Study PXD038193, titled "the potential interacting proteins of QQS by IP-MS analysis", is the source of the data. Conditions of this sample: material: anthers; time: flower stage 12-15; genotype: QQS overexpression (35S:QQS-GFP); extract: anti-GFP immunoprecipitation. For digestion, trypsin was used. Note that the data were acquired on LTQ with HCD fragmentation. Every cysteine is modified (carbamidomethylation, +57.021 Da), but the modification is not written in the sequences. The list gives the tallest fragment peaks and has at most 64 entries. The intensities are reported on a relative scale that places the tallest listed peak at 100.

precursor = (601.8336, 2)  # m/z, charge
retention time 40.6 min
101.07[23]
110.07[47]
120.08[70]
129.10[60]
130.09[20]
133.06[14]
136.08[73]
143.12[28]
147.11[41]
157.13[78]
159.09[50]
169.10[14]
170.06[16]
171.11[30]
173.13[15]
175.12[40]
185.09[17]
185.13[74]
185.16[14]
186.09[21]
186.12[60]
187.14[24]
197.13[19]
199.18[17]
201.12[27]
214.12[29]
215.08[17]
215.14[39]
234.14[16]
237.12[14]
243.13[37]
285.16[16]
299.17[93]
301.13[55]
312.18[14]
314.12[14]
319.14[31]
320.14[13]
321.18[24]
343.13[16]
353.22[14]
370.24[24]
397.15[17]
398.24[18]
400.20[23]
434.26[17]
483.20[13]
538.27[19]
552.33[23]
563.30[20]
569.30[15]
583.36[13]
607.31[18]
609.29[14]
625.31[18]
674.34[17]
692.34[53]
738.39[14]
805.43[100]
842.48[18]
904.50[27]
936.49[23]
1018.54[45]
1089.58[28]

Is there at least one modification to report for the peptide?
The answer is no.

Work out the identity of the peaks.
147.11 → y1
234.14 → y2
321.18 → y3
434.26 → y4
563.30 → y5
692.34 → y6
805.43 → y7
904.50 → y8
1018.54 → y9
1089.58 → y10
185.13 → b2
299.17 → b3
398.24 → b4
129.10 → y1-18
130.09 → y1-17
674.34 → y6-18
157.13 → a2
370.24 → a4
285.16 → int. ANV

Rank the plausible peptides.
{"IANVIEELSSK": "99%"}

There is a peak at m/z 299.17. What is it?
m/z 299.17, ion b3, the first 3 residues (IAN), charge 1+.